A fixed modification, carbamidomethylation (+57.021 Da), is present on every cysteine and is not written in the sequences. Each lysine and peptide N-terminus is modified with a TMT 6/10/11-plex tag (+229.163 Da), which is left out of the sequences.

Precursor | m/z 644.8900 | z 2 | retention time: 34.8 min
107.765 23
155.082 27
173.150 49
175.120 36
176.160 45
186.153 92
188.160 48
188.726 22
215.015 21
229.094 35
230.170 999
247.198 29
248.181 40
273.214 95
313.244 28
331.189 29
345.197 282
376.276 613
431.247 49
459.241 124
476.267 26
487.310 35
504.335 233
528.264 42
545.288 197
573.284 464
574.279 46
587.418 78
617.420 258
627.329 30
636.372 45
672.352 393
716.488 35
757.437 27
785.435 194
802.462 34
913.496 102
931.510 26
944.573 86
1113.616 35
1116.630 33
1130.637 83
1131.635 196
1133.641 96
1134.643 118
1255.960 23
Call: DNNVLQK (0.99)
Formula: C50[13C]8H99N13[15N]2O17
Calculated monoisotopic mass: 1287.7552 Da
Explained intensity: 74%
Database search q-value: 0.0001
Ions assigned:
376.276 → y1+
504.335 → y2+
617.420 → y3+
716.488 → y4+
944.573 → y6+
345.197 → b1+
459.241 → b2+
573.284 → b3+
672.352 → b4+
785.435 → b5+
913.496 → b6+
487.310 → y2-NH3+
431.247 → a2+
545.288 → a3+
757.437 → a5+
636.372 → p-NH3++
229.094 → internal NN
230.170 → cleaved tag

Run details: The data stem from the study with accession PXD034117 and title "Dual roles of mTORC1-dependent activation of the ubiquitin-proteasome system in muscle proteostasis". The analysed material came from Mus musculus. Proteins were proteolysed with trypsin. MS/MS acquired on Q Exactive HF.